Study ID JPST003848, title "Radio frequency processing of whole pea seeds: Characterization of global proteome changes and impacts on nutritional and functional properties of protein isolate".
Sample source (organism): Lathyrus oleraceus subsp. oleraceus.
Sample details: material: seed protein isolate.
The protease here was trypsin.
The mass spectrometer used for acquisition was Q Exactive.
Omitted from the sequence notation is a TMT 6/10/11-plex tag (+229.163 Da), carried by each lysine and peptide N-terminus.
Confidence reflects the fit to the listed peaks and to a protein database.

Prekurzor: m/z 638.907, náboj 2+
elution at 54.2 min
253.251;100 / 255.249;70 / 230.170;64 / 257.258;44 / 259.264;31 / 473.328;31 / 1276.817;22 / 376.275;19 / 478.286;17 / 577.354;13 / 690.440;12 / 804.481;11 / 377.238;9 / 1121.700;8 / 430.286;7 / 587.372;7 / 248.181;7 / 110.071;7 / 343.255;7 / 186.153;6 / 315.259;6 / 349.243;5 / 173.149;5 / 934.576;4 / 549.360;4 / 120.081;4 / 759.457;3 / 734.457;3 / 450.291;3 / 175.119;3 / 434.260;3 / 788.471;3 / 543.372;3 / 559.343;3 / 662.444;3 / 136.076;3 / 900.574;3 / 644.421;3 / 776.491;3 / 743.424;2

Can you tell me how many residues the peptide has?
7 residues.

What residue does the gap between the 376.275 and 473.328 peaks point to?
The spacing comes out at 97.053. That corresponds to proline (P), residue mass 97.053.

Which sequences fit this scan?
FTVLNPK
Posterior probability: 99%

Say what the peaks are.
[(376.275, "y1"), (473.328, "y2"), (587.372, "y3"), (900.574, "y6"), (377.238, "b1"), (478.286, "b2"), (577.354, "b3"), (690.440, "b4"), (804.481, "b5"), (559.343, "b3-H2O"), (349.243, "a1"), (450.291, "a2"), (549.360, "a3"), (662.444, "a4"), (776.491, "a5"), (120.081, "immonium F"), (230.170, "cleaved tag")]